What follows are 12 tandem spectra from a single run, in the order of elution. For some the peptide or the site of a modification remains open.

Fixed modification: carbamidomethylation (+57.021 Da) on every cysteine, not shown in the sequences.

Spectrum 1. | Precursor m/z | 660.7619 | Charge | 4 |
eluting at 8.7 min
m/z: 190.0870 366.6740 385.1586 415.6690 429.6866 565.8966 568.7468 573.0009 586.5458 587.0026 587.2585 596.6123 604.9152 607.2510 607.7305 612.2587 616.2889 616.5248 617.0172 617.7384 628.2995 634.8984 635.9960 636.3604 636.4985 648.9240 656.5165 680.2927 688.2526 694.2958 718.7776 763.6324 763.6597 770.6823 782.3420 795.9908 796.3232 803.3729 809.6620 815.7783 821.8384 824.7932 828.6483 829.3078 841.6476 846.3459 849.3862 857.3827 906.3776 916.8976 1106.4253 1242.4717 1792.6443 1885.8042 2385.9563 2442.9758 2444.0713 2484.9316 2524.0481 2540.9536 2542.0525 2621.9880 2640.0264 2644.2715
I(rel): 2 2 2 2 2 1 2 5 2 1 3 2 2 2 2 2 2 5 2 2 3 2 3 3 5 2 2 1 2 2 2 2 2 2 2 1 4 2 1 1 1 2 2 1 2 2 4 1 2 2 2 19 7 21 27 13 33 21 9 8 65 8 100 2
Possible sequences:
* VGPGNHGTEGS[Phospho]GGERHSDTDS[Phospho]DRR [20%]
* VGPGNHGTEGSGGERHS[Phospho]DTDS[Phospho]DRR [15%]
* VGPGNHGTEGS[Phospho]GGERHSDT[Phospho]DSDRR [10%]
* VGPGNHGTEGSGGERHS[Phospho]DT[Phospho]DSDRR [5%]
These differ only in where the modification sits.
Fragment matches for the leading candidate:
| m/z | ion |
|---|---|
| 1242.4717 | y22^2 |
| 828.6483 | y22^3 |
| 2540.9536 | y23 |
| 635.9960 | y23^4 |
| 849.3862 | b9 |
| 718.7776 | y11-17^2 |
| 2385.9563 | y22-98 |
| 2442.9758 | y23-98 |
| 796.3232 | b16-18^2 |
| 1106.4253 | b22-98^2 |
| 2640.0264 | parent |

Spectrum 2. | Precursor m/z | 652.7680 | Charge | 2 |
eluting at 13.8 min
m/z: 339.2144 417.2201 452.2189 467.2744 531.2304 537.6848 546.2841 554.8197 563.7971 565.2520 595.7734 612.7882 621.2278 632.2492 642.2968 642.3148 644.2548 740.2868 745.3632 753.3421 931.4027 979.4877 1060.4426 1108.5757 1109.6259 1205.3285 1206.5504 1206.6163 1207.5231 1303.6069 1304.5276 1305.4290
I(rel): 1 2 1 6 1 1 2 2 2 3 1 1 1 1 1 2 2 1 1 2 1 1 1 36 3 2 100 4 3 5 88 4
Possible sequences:
* RLS[Phospho]QPES[Phospho]AEK [90%]
Modified residues: phosphorylation on S3 and phosphorylation on S7; Calculated monoisotopic mass: 1303.5211 Da; Residues whose order the peaks leave open: R1-Q4, P5-K10
Fragment matches:
| m/z | ion |
|---|---|
| 740.2868 | y6 |
| 565.2520 | b4 |
| 642.3148 | y6-98 |
| 339.2144 | b3-98 |
| 467.2744 | b4-98 |
| 931.4027 | b8-98 |
| 1060.4426 | b9-98 |
| 644.2548 | parent-17^2 |
| 1304.5276 | parent |

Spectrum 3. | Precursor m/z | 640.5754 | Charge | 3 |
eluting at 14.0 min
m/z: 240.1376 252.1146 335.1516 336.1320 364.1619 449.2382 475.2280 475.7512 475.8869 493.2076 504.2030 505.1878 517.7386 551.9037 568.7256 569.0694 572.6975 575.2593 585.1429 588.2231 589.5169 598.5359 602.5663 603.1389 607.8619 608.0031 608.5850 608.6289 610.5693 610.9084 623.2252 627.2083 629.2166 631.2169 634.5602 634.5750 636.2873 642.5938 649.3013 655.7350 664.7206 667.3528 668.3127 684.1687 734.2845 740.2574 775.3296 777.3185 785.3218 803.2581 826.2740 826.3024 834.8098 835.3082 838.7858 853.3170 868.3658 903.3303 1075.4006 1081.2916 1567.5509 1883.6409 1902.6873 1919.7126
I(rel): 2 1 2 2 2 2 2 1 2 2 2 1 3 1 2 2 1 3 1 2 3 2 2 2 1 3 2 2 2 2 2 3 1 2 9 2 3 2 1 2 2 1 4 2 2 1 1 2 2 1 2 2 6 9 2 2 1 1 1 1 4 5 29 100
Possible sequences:
* NHTGEKPY[Phospho]ECMECGK [90%]
Modified residues: phosphorylation on Y8; Calculated monoisotopic mass: 1918.7049 Da; Residues whose order the peaks leave open: G4-K6, P7-Y8, C10-M11, C13-K15
Fragment matches:
| m/z | ion |
|---|---|
| 364.1619 | y3 |
| 493.2076 | y4 |
| 627.2083 | y9^2 |
| 1567.5509 | y12 |
| 834.8098 | y13^2 |
| 903.3303 | y14^2 |
| 504.2030 | b8^2 |
| 568.7256 | b9^2 |
| 826.3024 | y13-17^2 |
| 335.1516 | b3-18 |
| 336.1320 | b3-17 |
| 649.3013 | b6-18 |
| 634.5750 | parent-18^3 |
| 1919.7126 | parent |
| 835.3082 | y13^2 isotope |

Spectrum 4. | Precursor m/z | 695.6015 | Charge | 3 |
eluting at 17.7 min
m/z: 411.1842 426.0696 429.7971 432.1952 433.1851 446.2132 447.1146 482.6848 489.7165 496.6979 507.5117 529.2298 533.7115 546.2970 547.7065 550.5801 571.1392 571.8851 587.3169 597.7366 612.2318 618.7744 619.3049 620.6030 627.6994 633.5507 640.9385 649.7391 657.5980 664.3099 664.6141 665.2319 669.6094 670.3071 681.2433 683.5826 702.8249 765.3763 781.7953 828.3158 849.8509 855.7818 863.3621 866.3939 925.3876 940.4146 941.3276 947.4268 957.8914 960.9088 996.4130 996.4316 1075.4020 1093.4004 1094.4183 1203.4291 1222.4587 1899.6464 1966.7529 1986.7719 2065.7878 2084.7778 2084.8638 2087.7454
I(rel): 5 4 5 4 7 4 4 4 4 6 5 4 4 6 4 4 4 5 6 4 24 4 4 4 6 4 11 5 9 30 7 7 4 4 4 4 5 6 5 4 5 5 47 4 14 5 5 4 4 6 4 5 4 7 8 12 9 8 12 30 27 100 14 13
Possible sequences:
* TPS[Phospho]PKEEDEEPES[Phospho]PPEK [35%]
* T[Phospho]PSPKEEDEEPES[Phospho]PPEK [25%]
These differ only in where the modification sits.
Fragment matches for the leading candidate:
| m/z | ion |
|---|---|
| 863.3621 | y7 |
| 496.6979 | y8^2 |
| 482.6848 | b8^2 |
| 1093.4004 | b9 |
| 1222.4587 | b10 |
| 765.3763 | y7-98 |
| 1966.7529 | y16-17 |
| 866.3939 | b8-98 |
| 1075.4020 | b9-18 |
| 2084.7778 | parent |

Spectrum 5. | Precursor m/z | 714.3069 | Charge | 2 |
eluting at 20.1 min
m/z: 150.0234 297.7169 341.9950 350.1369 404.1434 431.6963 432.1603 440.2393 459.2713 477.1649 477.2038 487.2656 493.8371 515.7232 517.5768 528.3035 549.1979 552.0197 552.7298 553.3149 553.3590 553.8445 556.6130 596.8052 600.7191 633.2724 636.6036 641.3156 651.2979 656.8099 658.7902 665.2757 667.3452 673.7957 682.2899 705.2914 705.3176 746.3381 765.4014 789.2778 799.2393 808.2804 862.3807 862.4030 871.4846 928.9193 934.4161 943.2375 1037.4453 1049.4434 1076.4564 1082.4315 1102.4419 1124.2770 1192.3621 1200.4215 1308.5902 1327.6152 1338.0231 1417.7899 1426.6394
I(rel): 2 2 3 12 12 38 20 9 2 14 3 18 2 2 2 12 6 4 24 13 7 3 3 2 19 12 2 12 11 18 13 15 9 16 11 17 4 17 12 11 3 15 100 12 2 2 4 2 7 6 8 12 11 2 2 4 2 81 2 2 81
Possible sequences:
* IHT[Phospho]GEKPYDCK [25%]
* IHTGEKPY[Phospho]DCK [25%]
These differ only in where the modification sits.
Fragment matches for the leading candidate:
| m/z | ion |
|---|---|
| 682.2899 | y5 |
| 432.1603 | b3 |
| 746.3381 | b6 |
| 552.7298 | b9-17^2 |
| 705.2914 | parent-18^2 |

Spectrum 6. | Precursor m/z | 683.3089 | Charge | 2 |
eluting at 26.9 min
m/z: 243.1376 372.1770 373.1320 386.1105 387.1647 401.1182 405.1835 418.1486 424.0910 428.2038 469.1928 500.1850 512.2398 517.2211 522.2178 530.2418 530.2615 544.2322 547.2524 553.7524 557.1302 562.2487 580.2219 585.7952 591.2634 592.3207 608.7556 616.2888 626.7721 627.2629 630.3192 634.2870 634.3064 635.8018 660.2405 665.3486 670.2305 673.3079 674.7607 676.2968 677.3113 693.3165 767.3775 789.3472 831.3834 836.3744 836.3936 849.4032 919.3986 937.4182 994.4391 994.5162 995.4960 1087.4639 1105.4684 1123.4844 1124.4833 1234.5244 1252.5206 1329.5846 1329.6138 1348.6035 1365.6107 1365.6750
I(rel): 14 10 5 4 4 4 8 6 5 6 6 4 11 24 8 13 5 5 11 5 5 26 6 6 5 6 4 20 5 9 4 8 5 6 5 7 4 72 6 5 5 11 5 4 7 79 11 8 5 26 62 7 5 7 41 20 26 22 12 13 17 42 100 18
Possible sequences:
* IEEGTYGVVY[Phospho]R [99%]
Modified residues: phosphorylation on Y10; Calculated monoisotopic mass: 1364.6013 Da; Residues whose order the peaks leave open: Y10-R11
Fragment matches:
| m/z | ion |
|---|---|
| 418.1486 | y2 |
| 517.2211 | y3 |
| 616.2888 | y4 |
| 673.3079 | y5 |
| 836.3744 | y6 |
| 937.4182 | y7 |
| 994.4391 | y8 |
| 1123.4844 | y9 |
| 562.2487 | y9^2 |
| 1252.5206 | y10 |
| 626.7721 | y10^2 |
| 243.1376 | b2 |
| 372.1770 | b3 |
| 530.2418 | b5 |
| 693.3165 | b6 |
| 849.4032 | b8 |
| 401.1182 | y2-17 |
| 500.1850 | y3-17 |
| 919.3986 | y7-18 |
| 1105.4684 | y9-18 |
| 1234.5244 | y10-18 |
| 512.2398 | b5-18 |
| 831.3834 | b8-18 |
| 1365.6107 | parent |
| 1124.4833 | y9 isotope |

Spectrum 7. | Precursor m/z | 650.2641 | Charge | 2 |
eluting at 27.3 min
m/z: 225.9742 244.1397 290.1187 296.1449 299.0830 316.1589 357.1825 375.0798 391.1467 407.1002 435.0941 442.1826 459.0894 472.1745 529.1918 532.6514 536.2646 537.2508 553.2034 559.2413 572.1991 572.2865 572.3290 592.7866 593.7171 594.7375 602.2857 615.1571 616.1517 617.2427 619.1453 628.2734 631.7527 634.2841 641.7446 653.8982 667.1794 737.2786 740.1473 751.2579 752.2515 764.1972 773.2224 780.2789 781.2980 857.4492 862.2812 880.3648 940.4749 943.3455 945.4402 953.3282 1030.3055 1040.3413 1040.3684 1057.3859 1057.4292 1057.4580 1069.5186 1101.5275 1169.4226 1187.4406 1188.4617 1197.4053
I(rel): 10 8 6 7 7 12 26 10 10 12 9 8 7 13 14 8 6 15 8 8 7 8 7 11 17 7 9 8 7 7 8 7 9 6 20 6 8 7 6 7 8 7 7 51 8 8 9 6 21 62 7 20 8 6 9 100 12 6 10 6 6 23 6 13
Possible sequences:
* LENYY[Phospho]MVCK [99%]
Modified residues: phosphorylation on Y5; Calculated monoisotopic mass: 1298.5076 Da; Residues whose order the peaks leave open: M6-K9
Fragment matches:
| m/z | ion |
|---|---|
| 537.2508 | y4 |
| 780.2789 | y5 |
| 943.3455 | y6 |
| 472.1745 | y6^2 |
| 1057.3859 | y7 |
| 529.1918 | y7^2 |
| 593.7171 | y8^2 |
| 290.1187 | y2-17 |
| 641.7446 | parent-17^2 |
| 391.1467 | internal MVC |
| 407.1002 | internal YY[Phospho] |

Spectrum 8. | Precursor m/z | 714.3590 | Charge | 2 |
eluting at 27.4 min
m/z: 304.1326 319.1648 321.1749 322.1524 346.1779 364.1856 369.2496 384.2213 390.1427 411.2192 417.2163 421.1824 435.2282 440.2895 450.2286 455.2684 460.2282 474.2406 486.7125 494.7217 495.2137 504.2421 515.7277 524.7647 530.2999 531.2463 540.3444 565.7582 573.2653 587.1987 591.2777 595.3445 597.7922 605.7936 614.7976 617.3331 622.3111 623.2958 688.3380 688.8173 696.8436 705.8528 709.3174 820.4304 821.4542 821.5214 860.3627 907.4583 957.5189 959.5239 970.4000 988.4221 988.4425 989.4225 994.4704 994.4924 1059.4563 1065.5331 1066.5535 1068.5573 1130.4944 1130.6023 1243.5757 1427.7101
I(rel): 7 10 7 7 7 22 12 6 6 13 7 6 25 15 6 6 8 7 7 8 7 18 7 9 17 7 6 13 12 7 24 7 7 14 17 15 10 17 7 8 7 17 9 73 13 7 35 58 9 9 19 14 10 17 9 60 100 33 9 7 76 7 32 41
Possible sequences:
* ALIAAQY[Phospho]SGAQVR [99%]
Modified residues: phosphorylation on Y7; Calculated monoisotopic mass: 1426.6970 Da; Residues whose order the peaks leave open: A1-L2, G9-R13
Fragment matches:
| m/z | ion |
|---|---|
| 530.2999 | y5 |
| 617.3331 | y6 |
| 860.3627 | y7 |
| 988.4221 | y8 |
| 1059.4563 | y9 |
| 1130.4944 | y10 |
| 565.7582 | y10^2 |
| 1243.5757 | y11 |
| 369.2496 | b4 |
| 440.2895 | b5 |
| 455.2684 | y4-18 |
| 970.4000 | y8-18 |
| 384.2213 | internal IAAQ |
| 989.4225 | y8 isotope |

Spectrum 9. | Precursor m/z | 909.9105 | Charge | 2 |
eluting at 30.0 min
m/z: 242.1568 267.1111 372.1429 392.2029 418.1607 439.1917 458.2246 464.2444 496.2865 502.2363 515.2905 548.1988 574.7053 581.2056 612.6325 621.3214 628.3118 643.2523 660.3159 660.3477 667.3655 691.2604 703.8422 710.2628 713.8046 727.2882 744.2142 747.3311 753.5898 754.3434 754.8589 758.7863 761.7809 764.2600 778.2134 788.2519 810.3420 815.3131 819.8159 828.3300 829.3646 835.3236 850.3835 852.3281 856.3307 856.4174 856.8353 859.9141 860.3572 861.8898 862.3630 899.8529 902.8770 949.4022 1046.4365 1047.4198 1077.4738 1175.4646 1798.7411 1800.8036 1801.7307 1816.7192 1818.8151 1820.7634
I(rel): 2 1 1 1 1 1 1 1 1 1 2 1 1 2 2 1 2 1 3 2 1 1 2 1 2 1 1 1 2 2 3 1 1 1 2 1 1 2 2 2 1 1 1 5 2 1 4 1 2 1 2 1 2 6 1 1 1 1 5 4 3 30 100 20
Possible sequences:
* Y[Phospho]GISSMIQSQEKPDR [35%]
* YGISSMIQS[Phospho]QEKPDR [15%]
These differ only in where the modification sits.
Fragment matches for the leading candidate:
| m/z | ion |
|---|---|
| 515.2905 | y4 |
| 1047.4198 | b9 |
| 1175.4646 | b10 |
| 1818.8151 | parent |

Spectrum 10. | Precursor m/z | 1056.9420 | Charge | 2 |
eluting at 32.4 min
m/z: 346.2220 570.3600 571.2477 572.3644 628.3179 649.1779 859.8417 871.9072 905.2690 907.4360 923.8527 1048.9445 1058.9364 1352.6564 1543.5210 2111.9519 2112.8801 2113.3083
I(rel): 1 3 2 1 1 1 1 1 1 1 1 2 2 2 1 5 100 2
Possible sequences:
* Y[Phospho]EDICPSTHNMDVPNIK [30%]
* YEDICPS[Phospho]THNMDVPNIK [15%]
* YEDICPST[Phospho]HNMDVPNIK [15%]
These differ only in where the modification sits.
Fragment matches for the leading candidate:
| m/z | ion |
|---|---|
| 570.3600 | y5 |
| 628.3179 | y11^2 |
| 1352.6564 | y12 |
| 1543.5210 | b12 |
| 2112.8801 | parent |

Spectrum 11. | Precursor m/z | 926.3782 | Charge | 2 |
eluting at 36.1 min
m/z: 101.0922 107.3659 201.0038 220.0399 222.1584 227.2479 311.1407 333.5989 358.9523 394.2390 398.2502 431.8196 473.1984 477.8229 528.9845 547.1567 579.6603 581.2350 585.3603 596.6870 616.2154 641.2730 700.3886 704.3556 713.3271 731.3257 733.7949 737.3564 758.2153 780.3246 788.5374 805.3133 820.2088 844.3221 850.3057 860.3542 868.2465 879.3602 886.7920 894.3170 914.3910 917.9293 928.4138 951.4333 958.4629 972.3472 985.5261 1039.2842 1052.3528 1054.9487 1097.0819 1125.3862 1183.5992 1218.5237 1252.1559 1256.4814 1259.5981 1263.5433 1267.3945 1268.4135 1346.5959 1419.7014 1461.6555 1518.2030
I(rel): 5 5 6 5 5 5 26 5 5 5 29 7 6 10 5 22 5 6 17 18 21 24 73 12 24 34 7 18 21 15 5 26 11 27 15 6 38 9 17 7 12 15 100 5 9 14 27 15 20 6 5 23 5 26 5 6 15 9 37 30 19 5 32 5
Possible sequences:
* Y[Phospho]FDSCNGDLDPEIVK [80%]
* YFDS[Phospho]CNGDLDPEIVK [10%]
These differ only in where the modification sits.
Fragment matches for the leading candidate:
| m/z | ion |
|---|---|
| 585.3603 | y5 |
| 700.3886 | y6 |
| 985.5261 | y9 |
| 1259.5981 | y11 |
| 1461.6555 | y13 |
| 731.3257 | y13^2 |
| 1039.2842 | b8 |
| 1267.3945 | b10 |

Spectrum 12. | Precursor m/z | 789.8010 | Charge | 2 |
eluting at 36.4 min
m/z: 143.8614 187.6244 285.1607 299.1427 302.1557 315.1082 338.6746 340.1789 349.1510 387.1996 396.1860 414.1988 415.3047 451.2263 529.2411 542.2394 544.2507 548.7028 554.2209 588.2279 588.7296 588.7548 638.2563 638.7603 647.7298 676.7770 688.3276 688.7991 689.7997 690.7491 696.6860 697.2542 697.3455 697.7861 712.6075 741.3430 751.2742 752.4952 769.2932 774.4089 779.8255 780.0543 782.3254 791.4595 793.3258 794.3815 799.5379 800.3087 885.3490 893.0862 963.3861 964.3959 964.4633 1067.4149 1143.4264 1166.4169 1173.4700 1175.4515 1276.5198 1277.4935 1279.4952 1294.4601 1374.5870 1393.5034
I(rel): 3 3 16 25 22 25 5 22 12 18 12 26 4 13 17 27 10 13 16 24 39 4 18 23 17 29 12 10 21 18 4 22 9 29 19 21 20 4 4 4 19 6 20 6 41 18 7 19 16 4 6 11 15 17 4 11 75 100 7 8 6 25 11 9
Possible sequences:
* NAVEEY[Phospho]VY[Phospho]EFR [99%]
Modified residues: phosphorylation on Y6 and phosphorylation on Y8; Calculated monoisotopic mass: 1577.5841 Da; Residues whose order the peaks leave open: N1-A2, E5-Y6, E9-R11
Fragment matches:
| m/z | ion |
|---|---|
| 451.2263 | y3 |
| 793.3258 | y5 |
| 1294.4601 | y8 |
| 647.7298 | y8^2 |
| 1393.5034 | y9 |
| 697.2542 | y9^2 |
| 285.1607 | b3 |
| 414.1988 | b4 |
| 885.3490 | b7 |
| 396.1860 | b4-18 |

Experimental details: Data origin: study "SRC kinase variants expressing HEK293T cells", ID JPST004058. The sample material stems from Homo sapiens. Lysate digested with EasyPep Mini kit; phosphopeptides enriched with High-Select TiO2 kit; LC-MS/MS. Recorded for this sample: strain: HEK293T; material: cell lysate; extract: TiO2 phosphopeptide enrichment. The digesting enzyme was trypsin.